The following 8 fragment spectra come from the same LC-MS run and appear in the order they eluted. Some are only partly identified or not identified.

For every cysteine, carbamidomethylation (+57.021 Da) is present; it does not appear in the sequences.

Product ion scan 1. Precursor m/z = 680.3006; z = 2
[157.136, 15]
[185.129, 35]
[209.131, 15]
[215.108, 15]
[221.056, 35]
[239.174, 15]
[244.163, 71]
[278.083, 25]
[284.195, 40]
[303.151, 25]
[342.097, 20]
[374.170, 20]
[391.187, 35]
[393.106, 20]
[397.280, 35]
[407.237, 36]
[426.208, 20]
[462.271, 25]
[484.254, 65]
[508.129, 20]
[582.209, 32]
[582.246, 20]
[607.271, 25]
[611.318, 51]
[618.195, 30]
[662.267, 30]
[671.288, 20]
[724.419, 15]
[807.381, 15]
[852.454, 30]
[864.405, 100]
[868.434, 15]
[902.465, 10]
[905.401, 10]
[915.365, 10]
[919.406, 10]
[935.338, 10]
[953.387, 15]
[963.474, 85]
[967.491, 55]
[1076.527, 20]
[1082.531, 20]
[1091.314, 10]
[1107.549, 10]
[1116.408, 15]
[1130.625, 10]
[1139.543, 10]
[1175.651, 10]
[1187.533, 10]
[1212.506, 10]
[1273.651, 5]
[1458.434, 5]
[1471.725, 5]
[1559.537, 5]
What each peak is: 244.163 -> y2; 611.318 -> y5; 852.454 -> y8; 967.491 -> y9; 484.254 -> y9(2+); 1082.531 -> y10; 1139.543 -> y11; 221.056 -> b2; 278.083 -> b3; 393.106 -> b4; 508.129 -> b5; 618.195 -> b7-H2O; 935.338 -> b10-H2O; 671.288 -> parent-H2O(2+)
Proposed peptide: M[Dioxidation]GGDDGALGFYPK
Chance of being right: 85%

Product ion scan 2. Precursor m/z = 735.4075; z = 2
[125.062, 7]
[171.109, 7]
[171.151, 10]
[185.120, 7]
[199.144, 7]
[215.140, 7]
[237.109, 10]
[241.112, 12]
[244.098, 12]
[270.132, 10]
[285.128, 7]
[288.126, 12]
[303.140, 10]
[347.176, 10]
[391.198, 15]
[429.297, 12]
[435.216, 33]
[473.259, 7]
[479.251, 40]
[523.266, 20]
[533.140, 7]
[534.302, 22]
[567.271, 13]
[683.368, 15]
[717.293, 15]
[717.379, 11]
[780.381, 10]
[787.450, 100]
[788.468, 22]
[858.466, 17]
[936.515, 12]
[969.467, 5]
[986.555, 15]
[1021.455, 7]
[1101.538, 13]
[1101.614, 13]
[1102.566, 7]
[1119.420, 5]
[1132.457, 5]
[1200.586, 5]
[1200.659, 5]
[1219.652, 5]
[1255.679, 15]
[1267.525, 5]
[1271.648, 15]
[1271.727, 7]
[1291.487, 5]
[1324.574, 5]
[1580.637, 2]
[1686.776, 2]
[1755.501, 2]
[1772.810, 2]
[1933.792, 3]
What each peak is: 215.140 -> y2; 534.302 -> y4; 787.450 -> y7; 986.555 -> y9; 1200.659 -> y11; 199.144 -> b2; 683.368 -> b7; 936.515 -> b10; 1255.679 -> b12; 171.151 -> a2
Proposed peptide: VVAVDQAPGVRYPV
Chance of being right: 60%

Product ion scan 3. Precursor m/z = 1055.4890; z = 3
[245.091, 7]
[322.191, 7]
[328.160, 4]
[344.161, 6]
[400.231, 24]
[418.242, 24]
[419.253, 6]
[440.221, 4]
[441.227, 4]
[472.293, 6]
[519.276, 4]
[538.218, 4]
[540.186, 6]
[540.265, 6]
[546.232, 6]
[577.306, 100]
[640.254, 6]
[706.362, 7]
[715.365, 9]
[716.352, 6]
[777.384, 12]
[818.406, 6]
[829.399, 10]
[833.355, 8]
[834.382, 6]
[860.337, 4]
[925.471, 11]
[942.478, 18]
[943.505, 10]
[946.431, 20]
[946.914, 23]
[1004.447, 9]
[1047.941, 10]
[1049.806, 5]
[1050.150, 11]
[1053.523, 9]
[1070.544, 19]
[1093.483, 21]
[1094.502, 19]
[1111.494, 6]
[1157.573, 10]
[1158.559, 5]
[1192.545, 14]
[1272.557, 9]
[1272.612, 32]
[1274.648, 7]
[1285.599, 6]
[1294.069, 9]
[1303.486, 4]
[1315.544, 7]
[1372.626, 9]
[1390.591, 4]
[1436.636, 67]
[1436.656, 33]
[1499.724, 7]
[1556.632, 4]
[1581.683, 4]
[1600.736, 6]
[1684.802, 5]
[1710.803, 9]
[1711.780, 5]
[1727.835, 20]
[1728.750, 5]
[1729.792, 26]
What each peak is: 322.191 -> y2; 577.306 -> y5; 706.362 -> y6; 777.384 -> y7; 1093.483 -> y10; 1192.545 -> y11; 1436.656 -> y13; 946.431 -> y17(2+); 1111.494 -> y20(2+); 715.365 -> b7; 829.399 -> b8; 942.478 -> b9; 1070.544 -> b10; 1157.573 -> b11; 1272.612 -> b12; 1727.835 -> b16; 925.471 -> b9-NH3; 1053.523 -> b10-NH3; 1710.803 -> b16-NH3
Proposed peptide: GLLTSDQNLQSDPETQPM[Oxidation]VSDNAEPGTFR via the M+1 peak
Chance of being right: 90%

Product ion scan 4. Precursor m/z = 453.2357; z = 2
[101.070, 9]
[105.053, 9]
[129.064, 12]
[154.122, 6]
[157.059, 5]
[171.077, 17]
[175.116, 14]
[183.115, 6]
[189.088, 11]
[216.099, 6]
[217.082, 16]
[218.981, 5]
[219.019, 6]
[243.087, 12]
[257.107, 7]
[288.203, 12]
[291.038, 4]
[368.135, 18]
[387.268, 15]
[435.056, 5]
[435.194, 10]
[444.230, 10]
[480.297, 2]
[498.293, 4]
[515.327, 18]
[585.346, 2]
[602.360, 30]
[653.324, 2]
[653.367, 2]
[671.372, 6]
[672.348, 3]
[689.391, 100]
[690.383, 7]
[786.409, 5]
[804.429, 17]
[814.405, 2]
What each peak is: 175.116 -> y1; 288.203 -> y2; 387.268 -> y3; 515.327 -> y4; 602.360 -> y5; 689.391 -> y6; 804.429 -> y7; 217.082 -> b2; 671.372 -> y6-H2O; 786.409 -> y7-H2O; 189.088 -> a2; 444.230 -> parent-H2O(2+); 216.099 -> internal SQ; 101.070 -> imm. Q
Proposed peptide: TDSSQVLR
Chance of being right: 99%

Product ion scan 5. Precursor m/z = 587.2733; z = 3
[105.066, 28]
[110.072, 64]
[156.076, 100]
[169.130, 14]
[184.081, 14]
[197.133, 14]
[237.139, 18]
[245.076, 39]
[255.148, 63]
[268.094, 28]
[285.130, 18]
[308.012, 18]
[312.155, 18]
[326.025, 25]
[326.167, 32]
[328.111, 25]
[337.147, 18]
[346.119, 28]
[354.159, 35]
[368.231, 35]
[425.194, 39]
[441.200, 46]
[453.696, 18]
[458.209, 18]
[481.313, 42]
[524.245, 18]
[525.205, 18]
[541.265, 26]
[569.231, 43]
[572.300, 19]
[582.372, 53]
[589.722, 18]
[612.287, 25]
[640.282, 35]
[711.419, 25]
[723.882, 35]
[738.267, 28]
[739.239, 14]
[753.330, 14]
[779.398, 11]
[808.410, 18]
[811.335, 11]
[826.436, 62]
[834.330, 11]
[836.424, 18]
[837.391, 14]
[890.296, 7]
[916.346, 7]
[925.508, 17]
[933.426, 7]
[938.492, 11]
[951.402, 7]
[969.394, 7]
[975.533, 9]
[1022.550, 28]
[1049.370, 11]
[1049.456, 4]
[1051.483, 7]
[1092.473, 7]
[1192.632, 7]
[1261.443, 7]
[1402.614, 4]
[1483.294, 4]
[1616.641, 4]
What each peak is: 156.076 -> y1; 255.148 -> y2; 368.231 -> y3; 481.313 -> y4; 582.372 -> y5; 826.436 -> y7; 925.508 -> y8; 1022.550 -> y9; 738.267 -> b6; 525.205 -> b9(2+); 589.722 -> b10(2+); 753.330 -> b13(2+); 808.410 -> y7-H2O; 723.882 -> y13-H3PO4(2+); 285.130 -> b5-H3PO4(2+); 640.282 -> b6-H3PO4; 245.076 -> internal DE; 312.155 -> internal PVD; 441.200 -> internal PVDE; 110.072 -> imm. H
Proposed peptide: SQS[Phospho]FHAPVDETLIVH
Chance of being right: 65%
Other candidates: S[Phospho]QSFHAPVDETLIVH (confidence 30%)
Too few site-determining ions to place the modification firmly.

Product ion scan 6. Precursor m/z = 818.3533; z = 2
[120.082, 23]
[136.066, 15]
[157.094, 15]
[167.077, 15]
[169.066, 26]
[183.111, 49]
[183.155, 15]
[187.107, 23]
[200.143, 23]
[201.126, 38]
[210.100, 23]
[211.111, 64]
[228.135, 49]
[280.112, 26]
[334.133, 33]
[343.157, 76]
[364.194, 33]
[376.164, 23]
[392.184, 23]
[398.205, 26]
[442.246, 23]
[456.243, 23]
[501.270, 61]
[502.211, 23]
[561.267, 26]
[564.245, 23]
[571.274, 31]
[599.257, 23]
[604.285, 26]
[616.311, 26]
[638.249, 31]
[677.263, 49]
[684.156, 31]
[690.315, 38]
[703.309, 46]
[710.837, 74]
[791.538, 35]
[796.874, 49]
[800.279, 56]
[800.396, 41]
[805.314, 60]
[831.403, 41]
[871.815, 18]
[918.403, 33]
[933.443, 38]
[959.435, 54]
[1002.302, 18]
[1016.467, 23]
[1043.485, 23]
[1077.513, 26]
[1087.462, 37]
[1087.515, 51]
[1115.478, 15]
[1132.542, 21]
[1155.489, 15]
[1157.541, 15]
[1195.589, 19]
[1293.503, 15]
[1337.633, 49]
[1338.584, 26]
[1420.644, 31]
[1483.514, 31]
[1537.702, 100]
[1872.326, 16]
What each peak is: 677.263 -> y5; 805.314 -> y6; 918.403 -> y7; 228.135 -> b2; 343.157 -> b3; 456.243 -> b4; 571.274 -> b5; 831.403 -> b7; 959.435 -> b8; 1087.515 -> b9; 201.126 -> y2-H3PO4; 364.194 -> y3-H3PO4; 1195.589 -> y10-H3PO4; 211.111 -> b2-NH3; 1420.644 -> b12-H3PO4; 200.143 -> a2
Proposed peptide: NLDIDM[Oxidation]IQQSYT[Phospho]V
Chance of being right: 85%
Other candidates: NLDIDM[Oxidation]IQQS[Phospho]YTV (confidence 15%)
Too few site-determining ions to place the modification firmly.

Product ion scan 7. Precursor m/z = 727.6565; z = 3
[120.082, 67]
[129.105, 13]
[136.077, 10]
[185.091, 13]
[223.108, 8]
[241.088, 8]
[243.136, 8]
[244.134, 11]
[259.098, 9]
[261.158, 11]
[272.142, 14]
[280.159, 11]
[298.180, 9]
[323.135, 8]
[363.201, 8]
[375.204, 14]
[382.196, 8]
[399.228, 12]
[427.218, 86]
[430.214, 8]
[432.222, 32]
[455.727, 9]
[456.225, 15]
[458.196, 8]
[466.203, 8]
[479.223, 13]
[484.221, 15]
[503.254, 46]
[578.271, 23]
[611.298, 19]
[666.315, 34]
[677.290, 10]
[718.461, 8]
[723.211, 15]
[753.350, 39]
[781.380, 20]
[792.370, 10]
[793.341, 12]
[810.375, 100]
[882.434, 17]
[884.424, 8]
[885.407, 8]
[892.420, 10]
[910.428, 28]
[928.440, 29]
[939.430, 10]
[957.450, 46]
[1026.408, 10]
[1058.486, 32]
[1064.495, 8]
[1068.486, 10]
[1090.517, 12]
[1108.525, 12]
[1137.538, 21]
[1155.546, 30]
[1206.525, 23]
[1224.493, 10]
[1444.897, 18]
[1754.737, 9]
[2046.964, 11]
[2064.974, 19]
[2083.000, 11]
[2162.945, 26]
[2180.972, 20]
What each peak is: 261.158 -> y2; 375.204 -> y3; 432.222 -> y4; 503.254 -> y5; 666.315 -> y6; 753.350 -> y7; 810.375 -> y8; 957.450 -> y9; 479.223 -> y9(2+); 1058.486 -> y10; 1155.546 -> y11; 578.271 -> y11(2+); 1754.737 -> y16; 185.091 -> b2; 298.180 -> b3; 427.218 -> b4; 611.298 -> b6; 1026.408 -> b9; 244.134 -> y2-NH3; 792.370 -> y8-H2O; 793.341 -> y8-NH3; 939.430 -> y9-H2O; 1137.538 -> y11-H2O; 781.380 -> b8-H3PO4; 928.440 -> b9-H3PO4; 1206.525 -> b11-H2O; 243.136 -> internal LE; 120.082 -> imm. F; 136.077 -> imm. Y
Proposed peptide: PSLEPSTS[Phospho]FPTFGSYAGNNK
Chance of being right: 50%
Other candidates: PSLEPST[Phospho]SFPTFGSYAGNNK (confidence 40%); PSLEPS[Phospho]TSFPTFGSYAGNNK (confidence 5%)
Too few site-determining ions to place the modification firmly.

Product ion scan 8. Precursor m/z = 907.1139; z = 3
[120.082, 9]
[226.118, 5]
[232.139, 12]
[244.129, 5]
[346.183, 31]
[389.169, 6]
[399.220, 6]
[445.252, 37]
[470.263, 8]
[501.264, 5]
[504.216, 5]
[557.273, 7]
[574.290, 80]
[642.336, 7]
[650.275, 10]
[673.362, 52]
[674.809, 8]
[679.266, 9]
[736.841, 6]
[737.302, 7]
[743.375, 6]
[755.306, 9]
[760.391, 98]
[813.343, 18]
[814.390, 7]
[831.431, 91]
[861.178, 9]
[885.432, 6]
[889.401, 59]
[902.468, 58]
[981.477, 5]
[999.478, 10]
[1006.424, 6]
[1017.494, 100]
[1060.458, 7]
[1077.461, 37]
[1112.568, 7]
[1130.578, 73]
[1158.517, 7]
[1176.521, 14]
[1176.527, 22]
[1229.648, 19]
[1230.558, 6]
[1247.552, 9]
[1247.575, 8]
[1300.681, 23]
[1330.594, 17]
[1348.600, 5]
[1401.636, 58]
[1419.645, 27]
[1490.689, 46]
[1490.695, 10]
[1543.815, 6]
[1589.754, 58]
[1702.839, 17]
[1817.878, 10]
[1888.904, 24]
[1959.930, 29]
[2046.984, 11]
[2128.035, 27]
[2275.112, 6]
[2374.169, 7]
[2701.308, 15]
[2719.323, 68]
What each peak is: 232.139 -> y2; 346.183 -> y3; 445.252 -> y4; 574.290 -> y5; 673.362 -> y6; 760.391 -> y7; 831.431 -> y8; 902.468 -> y9; 1017.494 -> y10; 1130.578 -> y11; 1229.648 -> y12; 1300.681 -> y13; 1543.815 -> y16; 389.169 -> b4; 650.275 -> b7; 1006.424 -> b10; 1077.461 -> b11; 1176.527 -> b12; 1247.575 -> b13; 1348.600 -> b14; 1419.645 -> b15; 1490.689 -> b16; 1589.754 -> b17; 1702.839 -> b18; 1817.878 -> b19; 1888.904 -> b20; 1959.930 -> b21; 2046.984 -> b22; 2275.112 -> b24; 2374.169 -> b25; 557.273 -> y5-NH3; 743.375 -> y7-NH3; 885.432 -> y9-NH3; 999.478 -> y10-H2O; 1112.568 -> y11-H2O; 642.336 -> y13-NH3(2+); 1158.517 -> b12-H2O; 1330.594 -> b14-H2O; 1401.636 -> b15-H2O; 2128.035 -> b23-H2O; 2719.323 -> parent; 226.118 -> internal ATA-H2O; 244.129 -> internal ATA; 399.220 -> internal AVLD; 504.216 -> internal FQNN; 120.082 -> imm. F
Proposed peptide: TASEGGFQNNAVATAAVLDAASVEVNGR
Chance of being right: 99%

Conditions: Experimental condition: organism: Physcomitrella patens. The proteins were cleaved with trypsin. Which instrument? TripleTOF 5600.